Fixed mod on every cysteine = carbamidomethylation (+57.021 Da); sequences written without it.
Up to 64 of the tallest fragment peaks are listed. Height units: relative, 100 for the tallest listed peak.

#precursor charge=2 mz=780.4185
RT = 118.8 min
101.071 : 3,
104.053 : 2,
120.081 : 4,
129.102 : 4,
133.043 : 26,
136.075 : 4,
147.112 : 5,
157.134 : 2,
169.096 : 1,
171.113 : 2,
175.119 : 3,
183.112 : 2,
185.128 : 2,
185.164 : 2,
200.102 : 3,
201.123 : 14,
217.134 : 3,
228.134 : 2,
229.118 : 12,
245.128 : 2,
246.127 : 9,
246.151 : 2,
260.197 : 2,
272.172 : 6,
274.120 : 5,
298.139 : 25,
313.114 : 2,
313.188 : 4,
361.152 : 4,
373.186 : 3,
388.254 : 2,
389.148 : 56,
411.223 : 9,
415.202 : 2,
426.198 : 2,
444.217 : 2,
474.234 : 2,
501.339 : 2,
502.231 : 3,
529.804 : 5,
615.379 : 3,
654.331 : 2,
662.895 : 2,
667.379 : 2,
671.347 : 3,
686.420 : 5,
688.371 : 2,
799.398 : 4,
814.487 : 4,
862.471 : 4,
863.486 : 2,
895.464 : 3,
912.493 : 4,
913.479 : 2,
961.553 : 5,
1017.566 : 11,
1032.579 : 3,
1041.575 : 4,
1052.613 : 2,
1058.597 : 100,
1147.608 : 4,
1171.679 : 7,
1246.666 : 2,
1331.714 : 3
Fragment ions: 1058.597 (y9+), 389.148 (b3+), 133.043 (imm(C(cam))), 201.123 (a2+), 229.118 (b2+), 246.127 (IC-CO internal), 1171.679 (y10+), 529.804 (y9++), 274.120 (IC internal), 686.420 (y6+), 147.112 (y1+), 961.553 (y8+), 1041.575 (y9-NH3+), 129.102 (y1-H2O+), 361.152 (a3+), 120.081 (imm(F)), 671.347 (PFQANL internal), 502.231 (b4+), 101.071 (imm(Q)), 615.379 (y5+), 200.102 (QA internal), 1331.714 (y11+), 373.186 (PFQ internal), 217.134 (PF-CO internal), 388.254 (y3+), 245.128 (PF internal), 501.339 (y4+), 260.197 (y2+), 228.134 (NL internal), 474.234 (a4+)
Interpretation: DICIPFQANLQLK
Reliability: near certain
Could also be: none close
Mods: only the fixed ones
Chemical formula: C70H114N18O20S
Theoretical neutral mass: 1558.8177 Da
Precursor error: +3.0 ppm
Share of listed intensity explained: 70%
Bonds covered: 10 of 12
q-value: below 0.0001
Order taken from the database: D1-I2, F6-Q7

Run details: Proteins were proteolysed with trypsin. Instrument: Orbitrap Exploris 480 (fragmentation by HCD).